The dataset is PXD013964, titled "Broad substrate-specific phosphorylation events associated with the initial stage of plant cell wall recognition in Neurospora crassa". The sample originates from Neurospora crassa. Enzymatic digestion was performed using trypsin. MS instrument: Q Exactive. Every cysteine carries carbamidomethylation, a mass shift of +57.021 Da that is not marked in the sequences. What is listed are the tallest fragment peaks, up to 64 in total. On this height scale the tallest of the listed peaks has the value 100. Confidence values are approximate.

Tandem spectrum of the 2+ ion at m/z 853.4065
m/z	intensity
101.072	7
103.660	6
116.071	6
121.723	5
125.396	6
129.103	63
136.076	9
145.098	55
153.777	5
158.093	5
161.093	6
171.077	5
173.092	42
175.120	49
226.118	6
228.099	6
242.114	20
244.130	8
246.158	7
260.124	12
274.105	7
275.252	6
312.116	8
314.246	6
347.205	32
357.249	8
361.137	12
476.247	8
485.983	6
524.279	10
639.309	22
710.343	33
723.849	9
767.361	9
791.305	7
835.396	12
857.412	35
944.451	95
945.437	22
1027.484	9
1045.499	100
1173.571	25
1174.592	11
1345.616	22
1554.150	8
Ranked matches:
1. TASTGDKTSFAYETAR (confidence 0.99)
Formula: C72H112N20O28
Calculated mass: 1704.7955 Da
Explained intensity: 74%
Cleavages seen: 13 of 15
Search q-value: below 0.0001
Source protein: Sugar phosphate phosphatase (NCU07814, Q7S042)
Ions assigned: {"imm Y": 136.076, "a2+": 145.098, "y1-NH3+": 158.093, "b2+": 173.092, "y1+": 175.120, "b3-H2O+": 242.114, "int. DK": 244.130, "y2+": 246.158, "b3+": 260.124, "int. TGD": 274.105, "y3+": 347.205, "int. STGD": 361.137, "y4+": 476.247, "y5+": 639.309, "y6+": 710.343, "y13++": 723.849, "y14++": 767.361, "y7+": 857.412, "y8+": 944.451, "y9-H2O+": 1027.484, "y9+": 1045.499, "y10+": 1173.571, "y12+": 1345.616}